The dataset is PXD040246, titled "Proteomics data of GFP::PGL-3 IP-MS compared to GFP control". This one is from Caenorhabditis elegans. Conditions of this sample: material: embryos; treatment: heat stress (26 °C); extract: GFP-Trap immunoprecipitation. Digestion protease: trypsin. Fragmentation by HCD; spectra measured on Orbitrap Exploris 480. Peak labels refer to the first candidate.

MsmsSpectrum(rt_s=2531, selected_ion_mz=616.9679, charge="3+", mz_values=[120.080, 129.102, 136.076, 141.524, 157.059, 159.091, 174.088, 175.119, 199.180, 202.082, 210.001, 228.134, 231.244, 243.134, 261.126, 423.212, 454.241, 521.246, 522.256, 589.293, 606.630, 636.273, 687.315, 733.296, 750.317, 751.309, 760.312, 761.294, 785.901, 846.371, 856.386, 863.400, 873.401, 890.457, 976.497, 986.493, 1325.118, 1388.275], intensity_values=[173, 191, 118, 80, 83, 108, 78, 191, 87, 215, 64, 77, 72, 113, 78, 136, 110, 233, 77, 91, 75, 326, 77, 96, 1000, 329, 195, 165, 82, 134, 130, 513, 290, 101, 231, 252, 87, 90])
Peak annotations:
175.119 y1
521.246 y4
261.126 y4++
636.273 y5
750.317 y6
863.400 y7
976.497 y8
202.082 b2
760.312 b6
873.401 b7
986.493 b8
733.296 y6-NH3
846.371 y7-NH3
856.386 b7-NH3
174.088 a2
228.134 internal LN
159.091 Imm-W
Proposed peptide: SNEDKWLLLNDC[Carbamidomethyl]SVR, probability 99%
PTMs: carbamidomethylation on C12
Formula: C78H125N23O27S
Monoisotopic mass: 1847.8836 Da
Intensity explained: 63%
Cleavages seen: 8 of 14
Source protein: Ubiquitin carboxyl-terminal hydrolase cyk-3 (cyk-3, Q8WT44)
Residues the ladder does not order: S1-N2, E3-W6, C12-V14